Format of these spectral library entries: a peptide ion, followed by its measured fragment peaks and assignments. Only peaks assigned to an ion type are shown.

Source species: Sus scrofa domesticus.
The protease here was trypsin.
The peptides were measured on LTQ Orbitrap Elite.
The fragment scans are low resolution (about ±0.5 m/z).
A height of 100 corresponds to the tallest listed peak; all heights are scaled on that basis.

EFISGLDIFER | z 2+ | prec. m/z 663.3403
249.2 ... 10 a2
277.1 ... 16 b2
304.3 ... 8 y2
372.2 ... 14 b3-H2O
390.4 ... 8 b3
451.3 ... 50 y3
452.3 ... 6 y3 13C
459.4 ... 18 b4-H2O
460.4 ... 6 b4-H2O 13C
469.0 ... 9 y8^2
477.3 ... 5 b4
516.3 ... 10 b5-H2O or y9-H2O^2
525.4 ... 24 y9^2
534.5 ... 8 b5
564.4 ... 16 y4
565.5 ... 4 y4 13C
629.4 ... 28 b6-H2O
630.5 ... 7 b6-H2O 13C
647.6 ... 11 b6
654.5 ... 11 prec-H2O^2
679.4 ... 69 y5
680.5 ... 27 y5 13C
744.5 ... 13 b7-H2O
745.6 ... 6 b7-H2O 13C
792.6 ... 19 y6
793.5 ... 7 y6 13C
849.5 ... 54 y7
850.6 ... 20 y7 13C
936.6 ... 100 y8
937.6 ... 39 y8 13C
1022.7 ... 4 b9
1049.7 ... 26 y9
1050.7 ... 13 y9 13C
Confidence: very high, 99%

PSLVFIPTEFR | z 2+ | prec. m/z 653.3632
280.1 ... 13 b3-H2O
298.2 ... 16 b3
322.2 ... 29 y2
369.4 ... 20 a4
379.3 ... 7 b4-H2O
397.3 ... 26 b4
398.2 ... 6 b4 13C
526.4 ... 15 b5-H2O
527.4 ... 3 b5-H2O 13C
544.4 ... 37 b5
545.5 ... 9 b5 13C
629.5 ... 13 a6
639.5 ... 12 b6-H2O
657.5 ... 2 b6
754.6 ... 2 b7
762.5 ... 53 y6
763.5 ... 17 y6 13C
909.6 ... 100 y7
910.6 ... 39 y7 13C
984.7 ... 3 b9
1008.7 ... 24 y8
1009.7 ... 14 y8 13C
1121.9 ... 11 y9
1122.7 ... 5 y9 13C
1208.8 ... 4 y10
1209.8 ... 3 y10 13C
Confidence: very high, 99%